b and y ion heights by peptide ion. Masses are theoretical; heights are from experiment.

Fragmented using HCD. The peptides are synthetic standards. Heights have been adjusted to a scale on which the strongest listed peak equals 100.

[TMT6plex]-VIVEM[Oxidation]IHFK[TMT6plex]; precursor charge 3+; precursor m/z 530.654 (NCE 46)
[329.239, 56][b1]  [330.705, 20][y3²⁺]
[376.276, 58][y1]  [442.323, 77][b2]
[523.344, 100][y2]  [541.391, 59][b3]
[660.403, 24][y3]  [670.434, 85][b4]
[773.487, 3][y4]  [817.469, 6][b5]

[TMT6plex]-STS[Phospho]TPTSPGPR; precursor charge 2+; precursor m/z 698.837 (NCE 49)
[175.119, 51][y1]  [272.172, 26][y2]
[317.202, 85][b1]  [329.193, 11][y3]
[418.250, 39][b2]  [426.246, 100][y4]
[513.278, 34][y5]  [614.326, 9][y6]
[711.378, 47][y7]  [812.426, 10][y8]

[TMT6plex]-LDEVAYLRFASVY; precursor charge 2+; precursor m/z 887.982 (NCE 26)
[343.254, 18][b1]  [458.281, 58][b2]
[587.324, 20][b3]  [595.343, 17][b8²⁺]
[668.877, 8][b9²⁺]  [686.392, 18][b4]
[704.395, 15][b10²⁺]  [742.388, 7][y6]
[747.911, 23][b11²⁺]  [757.429, 11][b5]
[797.446, 100][b12²⁺]  [855.472, 11][y7]
[920.493, 10][b6]  [1018.536, 6][y8]
[1033.577, 8][b7]  [1089.573, 10][y9]
[1188.641, 7][y10]  [1317.684, 25][y11]
[1432.711, 7][y12]

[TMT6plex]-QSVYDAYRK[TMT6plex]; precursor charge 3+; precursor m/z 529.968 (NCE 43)
[266.692, 4][y2²⁺]  [348.224, 5][y3²⁺]
[358.229, 41][b1]  [376.276, 68][y1]
[383.742, 100][y4²⁺]  [441.256, 4][y5²⁺]
[445.261, 57][b2]  [544.329, 46][b3]
[572.322, 4][y7²⁺]  [606.814, 3][b8²⁺]
[707.393, 20][b4]  [766.477, 8][y4]
[822.419, 49][b5]  [881.504, 2][y5]
[893.457, 9][b6]  [1044.568, 4][y6]
[1056.520, 4][b7]  [1230.668, 3][y8]

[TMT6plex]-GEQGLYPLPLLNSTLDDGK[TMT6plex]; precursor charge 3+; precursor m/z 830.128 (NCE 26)
[376.276, 20][y1]  [433.297, 20][y2]
[663.351, 40][y4]  [701.393, 40][y11²⁺]
[776.435, 20][y5]  [877.462, 100][b6]
[1078.558, 20][y8]  [1087.599, 60][b8]

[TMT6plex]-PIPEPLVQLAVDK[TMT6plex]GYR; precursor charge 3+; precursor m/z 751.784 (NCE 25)
[376.734, 100][y4²⁺]  [440.307, 33][b2]
[666.402, 11][b4]  [794.475, 22][y12²⁺]
[907.522, 56][y14²⁺]  [1040.116, 11][b15²⁺]
[1501.883, 22][b12]